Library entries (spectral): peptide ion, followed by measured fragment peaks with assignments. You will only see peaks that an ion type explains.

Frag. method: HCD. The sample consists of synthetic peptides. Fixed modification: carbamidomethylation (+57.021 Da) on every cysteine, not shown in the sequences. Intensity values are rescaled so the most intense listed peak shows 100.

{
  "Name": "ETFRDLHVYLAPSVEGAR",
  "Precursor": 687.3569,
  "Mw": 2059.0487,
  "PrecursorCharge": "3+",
  "mz": [110.071, 120.081, 136.076, 175.119, 303.177, 358.190, 450.222, 499.756, 572.284, 581.287, 618.321, 637.829, 649.294, 673.348, 706.388, 715.373, 762.380, 786.410, 998.508, 1062.558, 1161.636, 1345.688],
  "y": [6, 8, 6, 5, 6, 14, 59, 59, 4, 56, 6, 43, 12, 38, 7, 100, 10, 40, 5, 27, 6, 4],
  "ann": ["imm. H", "imm. F", "imm. Y", "y1", "y3", "y7^2+", "b7^2+", "b8^2+", "b9-18^2+", "b9^2+", "y6", "b10^2+", "b5", "b11^2+", "y13^2+", "y7", "b6", "y8", "b8", "y10", "y11", "b11"]
}
Chance of being right: 0.99